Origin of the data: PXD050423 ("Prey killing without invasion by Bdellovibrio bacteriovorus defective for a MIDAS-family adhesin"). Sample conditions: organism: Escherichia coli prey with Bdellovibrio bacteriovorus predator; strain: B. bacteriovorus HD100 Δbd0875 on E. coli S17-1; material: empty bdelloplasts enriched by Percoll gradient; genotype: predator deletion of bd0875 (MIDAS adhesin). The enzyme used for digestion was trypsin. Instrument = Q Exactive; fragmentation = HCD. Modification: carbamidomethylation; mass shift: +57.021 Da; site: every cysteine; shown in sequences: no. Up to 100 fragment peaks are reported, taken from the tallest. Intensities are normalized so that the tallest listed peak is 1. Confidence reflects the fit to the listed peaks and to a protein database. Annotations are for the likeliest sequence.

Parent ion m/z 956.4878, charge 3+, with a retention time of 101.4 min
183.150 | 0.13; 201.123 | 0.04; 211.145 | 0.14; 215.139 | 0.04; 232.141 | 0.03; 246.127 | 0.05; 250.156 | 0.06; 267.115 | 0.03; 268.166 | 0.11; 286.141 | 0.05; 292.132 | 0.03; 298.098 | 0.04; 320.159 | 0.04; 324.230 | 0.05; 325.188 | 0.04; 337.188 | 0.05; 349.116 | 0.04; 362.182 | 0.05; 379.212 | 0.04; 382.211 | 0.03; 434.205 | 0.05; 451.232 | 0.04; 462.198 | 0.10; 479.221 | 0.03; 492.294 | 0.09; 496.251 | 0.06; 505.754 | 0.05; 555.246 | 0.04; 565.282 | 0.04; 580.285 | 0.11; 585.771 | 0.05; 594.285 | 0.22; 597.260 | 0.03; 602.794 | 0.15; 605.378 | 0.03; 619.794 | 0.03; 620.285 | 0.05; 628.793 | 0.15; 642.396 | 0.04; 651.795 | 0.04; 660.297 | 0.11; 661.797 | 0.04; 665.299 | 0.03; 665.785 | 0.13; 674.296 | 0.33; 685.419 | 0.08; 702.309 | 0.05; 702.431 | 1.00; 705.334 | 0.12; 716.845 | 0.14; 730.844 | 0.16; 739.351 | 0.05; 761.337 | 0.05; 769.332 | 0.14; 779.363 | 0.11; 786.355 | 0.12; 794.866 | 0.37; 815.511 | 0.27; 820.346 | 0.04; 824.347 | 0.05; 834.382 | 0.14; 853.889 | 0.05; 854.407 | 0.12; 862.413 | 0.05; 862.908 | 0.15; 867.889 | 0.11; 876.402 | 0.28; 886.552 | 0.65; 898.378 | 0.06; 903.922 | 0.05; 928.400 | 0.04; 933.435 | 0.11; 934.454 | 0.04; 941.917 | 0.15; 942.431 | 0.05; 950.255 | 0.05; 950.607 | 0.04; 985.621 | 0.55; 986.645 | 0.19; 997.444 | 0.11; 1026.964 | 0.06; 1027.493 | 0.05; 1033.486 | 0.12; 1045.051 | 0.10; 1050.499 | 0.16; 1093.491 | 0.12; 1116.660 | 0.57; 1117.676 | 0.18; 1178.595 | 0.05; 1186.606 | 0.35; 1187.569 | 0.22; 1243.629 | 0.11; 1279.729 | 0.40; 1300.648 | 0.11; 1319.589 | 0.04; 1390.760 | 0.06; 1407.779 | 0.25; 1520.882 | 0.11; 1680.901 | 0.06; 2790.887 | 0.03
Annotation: 702.431 [y(6)] | 886.552 [y(8)] | 1116.660 [y(10)] | 985.621 [y(9)] | 1279.729 [y(11)] | 794.866 [b(14)²⁺] | 1186.606 [y(20)²⁺] | 674.296 [b(12)²⁺] | 876.402 [b(15)²⁺] | 815.511 [y(7)] | 1407.779 [y(12)] | 1187.569 [b(11)] | 594.285 [b(11)²⁺] | 1050.499 [b(10)] | 730.844 [b(13)²⁺] | 941.917 [b(16)²⁺] | 211.145 [int(PL)] | 665.785 [b(12)-NH3²⁺] | 183.150 [int(PL-CO)] | 786.355 [b(14)-NH3²⁺] | 1033.486 [b(10)-NH3] | 268.166 [b(3)] | 779.363 [b(8)] | 1243.629 [y(21)²⁺] | 867.889 [b(15)-NH3²⁺] | 1520.882 [y(13)] | 1300.648 [y(22)²⁺] | 1045.051 [y(17)²⁺] | 492.294 [y(4)] | 496.251 [b(5)] | 1026.964 [b(18)²⁺] | 1680.901 [y(14)] | 250.156 [b(3)-H2O] | 1390.760 [y(12)-NH3] | 324.230 [int(IPL)] | 585.771 [b(11)-NH3²⁺] | 362.182 [y(3)-NH3] | 325.188 [int(PLN)] | 298.098 [int(HC)] | 379.212 [y(3)] | 382.211 [b(4)] | 665.299 [b(12)-H2O²⁺] | 605.378 [y(5)] | 292.132 [int(QY)] | 479.221 [b(5)-NH3] | 232.141 [y(2)]
Call: GPLNNPADRDHCIQYMVAIPLLFGR
Reliability: 0.99
Other contenders: none
Elemental formula: C127H199N37O35S2; Precursor mass error: +1.6 ppm; Intensity explained: 68%; Backbone bonds with an ion: 18 of 24; Precursor neutral mass: 2866.442 Da; Residues the ladder does not order: G1-L3, P6-D8, R9-D10, G24-R25